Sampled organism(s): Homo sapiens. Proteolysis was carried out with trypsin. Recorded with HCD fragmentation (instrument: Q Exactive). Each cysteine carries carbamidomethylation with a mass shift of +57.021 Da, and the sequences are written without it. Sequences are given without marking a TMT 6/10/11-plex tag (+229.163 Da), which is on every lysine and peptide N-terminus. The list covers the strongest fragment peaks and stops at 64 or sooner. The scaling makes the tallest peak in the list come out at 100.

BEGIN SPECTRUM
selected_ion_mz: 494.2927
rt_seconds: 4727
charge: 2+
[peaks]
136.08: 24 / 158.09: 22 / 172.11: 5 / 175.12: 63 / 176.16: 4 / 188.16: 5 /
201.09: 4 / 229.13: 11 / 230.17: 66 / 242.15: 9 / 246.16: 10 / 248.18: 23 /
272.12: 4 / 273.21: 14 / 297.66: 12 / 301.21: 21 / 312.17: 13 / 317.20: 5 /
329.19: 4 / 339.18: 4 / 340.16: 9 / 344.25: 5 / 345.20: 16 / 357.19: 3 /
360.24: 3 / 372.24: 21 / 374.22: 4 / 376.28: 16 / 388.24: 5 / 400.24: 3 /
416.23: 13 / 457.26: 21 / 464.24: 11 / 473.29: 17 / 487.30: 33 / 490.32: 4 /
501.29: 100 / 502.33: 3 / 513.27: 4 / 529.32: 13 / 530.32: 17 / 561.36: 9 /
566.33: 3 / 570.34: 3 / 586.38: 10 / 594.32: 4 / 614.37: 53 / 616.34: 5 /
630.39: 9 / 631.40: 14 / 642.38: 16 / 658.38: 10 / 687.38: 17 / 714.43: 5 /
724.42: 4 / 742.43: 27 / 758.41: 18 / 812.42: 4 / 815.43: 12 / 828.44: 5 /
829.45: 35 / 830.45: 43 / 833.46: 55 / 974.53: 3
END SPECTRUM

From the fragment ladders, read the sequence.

Precursor m/z = 494.2927, charge = 2+, neutral mass = 986.571 Da.

Reading the y ions from the C-terminus, with water plus a proton (19.018) as the start:
y1 175.12: +156.10 = R
y2 246.16: +71.04 = A
y3 374.22: +128.06 = Q
y4 487.30: +113.08 = L/I
y5 616.34: +129.04 = E
y6 687.38: +71.04 = A
MH+ - last y ion: 300.20 = A with the terminal +229.16

Starting from a proton (1.007), the b series reads from the N-terminus:
b1 301.21: +300.20 = A with the terminal +229.16
b2 372.24: +71.03 = A
b3 501.29: +129.05 = E
b4 614.37: +113.08 = L/I
b5 742.43: +128.06 = Q
Step from the last b ion to MH+ less water: 227.14 = a gap (could be A + R, or L/I + N, or Q + V, in either order)

The matched peptide reads AAELQAR and has a calculated mass of 986.571 Da. The mass differences alone cannot distinguish L from I.

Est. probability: 99%
Fragment annotation:
- 175.12: y1
- 246.16: y2
- 374.22: y3
- 487.30: y4
- 616.34: y5
- 687.38: y6
- 301.21: b1
- 372.24: b2
- 501.29: b3
- 614.37: b4
- 742.43: b5
- 158.09: y1-NH3
- 229.13: y2-NH3
- 357.19: y3-NH3
- 724.42: b5-H2O
- 273.21: a1
- 344.25: a2
- 473.29: a3
- 586.38: a4
- 714.43: a5
- 201.09: int(AE)
- 242.15: int(LQ)
- 230.17: cleaved tag